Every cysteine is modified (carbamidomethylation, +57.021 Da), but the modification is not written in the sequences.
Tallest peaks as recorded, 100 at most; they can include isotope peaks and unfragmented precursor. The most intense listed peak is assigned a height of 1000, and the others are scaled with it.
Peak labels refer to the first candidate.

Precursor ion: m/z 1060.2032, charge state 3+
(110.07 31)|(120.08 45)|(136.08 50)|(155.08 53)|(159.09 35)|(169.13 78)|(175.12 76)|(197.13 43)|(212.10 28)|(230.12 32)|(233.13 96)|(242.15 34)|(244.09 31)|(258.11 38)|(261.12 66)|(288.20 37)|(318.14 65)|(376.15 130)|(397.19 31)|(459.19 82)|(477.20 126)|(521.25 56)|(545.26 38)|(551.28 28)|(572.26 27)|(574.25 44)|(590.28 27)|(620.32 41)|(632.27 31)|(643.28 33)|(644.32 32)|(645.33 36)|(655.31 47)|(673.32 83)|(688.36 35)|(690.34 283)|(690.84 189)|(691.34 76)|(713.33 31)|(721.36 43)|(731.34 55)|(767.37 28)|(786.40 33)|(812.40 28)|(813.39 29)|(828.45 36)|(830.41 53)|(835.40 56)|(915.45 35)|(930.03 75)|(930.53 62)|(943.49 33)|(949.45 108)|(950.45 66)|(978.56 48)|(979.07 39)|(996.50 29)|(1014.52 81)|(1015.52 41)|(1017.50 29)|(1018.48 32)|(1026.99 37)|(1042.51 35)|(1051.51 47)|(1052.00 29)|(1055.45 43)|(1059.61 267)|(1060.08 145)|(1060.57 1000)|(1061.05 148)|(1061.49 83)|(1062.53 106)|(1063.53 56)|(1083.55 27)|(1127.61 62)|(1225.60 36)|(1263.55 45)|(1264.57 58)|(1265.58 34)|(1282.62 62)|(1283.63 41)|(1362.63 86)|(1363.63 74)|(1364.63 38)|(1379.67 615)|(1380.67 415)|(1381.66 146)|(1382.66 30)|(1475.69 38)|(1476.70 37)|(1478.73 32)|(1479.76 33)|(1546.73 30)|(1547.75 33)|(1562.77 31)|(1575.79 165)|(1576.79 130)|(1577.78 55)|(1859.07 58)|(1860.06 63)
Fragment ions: 136.08 [immonium Y]; 155.08 [int. PG]; 159.09 [immonium W]; 169.13 [int. PV-CO]; 175.12 [y1]; 197.13 [int. PV]; 212.10 [int. TQ-H2O]; 230.12 [int. TQ]; 233.13 [int. PY-CO]; 261.12 [int. PY]; 318.14 [int. PGY]; 376.15 [int. PYD]; 477.20 [int. PYDT]; 521.25 [y4]; 574.25 [int. PYDTP]; 620.32 [y5]; 632.27 [b5]; 673.32 [int. PYDTPV]; 690.34 [y12++]; 690.84 [y12++ 13C]; 691.34 [y12++ 13C2]; 713.33 [b6-H2O]; 721.36 [y6]; 731.34 [b6]; 812.40 [b7-H2O]; 830.41 [b7]; 835.40 [y7]; 943.49 [b8]; 949.45 [y8]; 950.45 [y8 13C]; 996.50 [b9-H2O]; 1014.52 [b9]; 1015.52 [b9 13C]; 1017.50 [y18-H2O++]; 1062.53 [y9]; 1063.53 [y9 13C]; 1127.61 [b10]; 1225.60 [y10]; 1282.62 [y11]; 1283.63 [y11 13C]; 1379.67 [y12]; 1380.67 [y12 13C]; 1478.73 [y13]; 1575.79 [y14]; 1576.79 [y14 13C]; 1577.78 [y14 13C2]
Matches:
1) WTDTQVVLALPYDTPVPGYLNNTVNTMR [very high, 99%]
Formula: C143H220N36O44S
Precursor error: +2.3 ppm
Bond coverage: 18 of 27
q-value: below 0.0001
From protein: Glycogen phosphorylase, liver form (PYGL, Q0VCM4)
Residues: 216-243
Species: Bos taurus
Neutral mass: 3177.588 Da
Order taken from the database: W1-Q5, P11-T14, N25-M27

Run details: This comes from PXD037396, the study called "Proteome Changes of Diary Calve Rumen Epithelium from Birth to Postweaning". The analysed material came from Bos taurus. Peptides were generated by digestion with trypsin. Acquired on Q Exactive HF with HCD.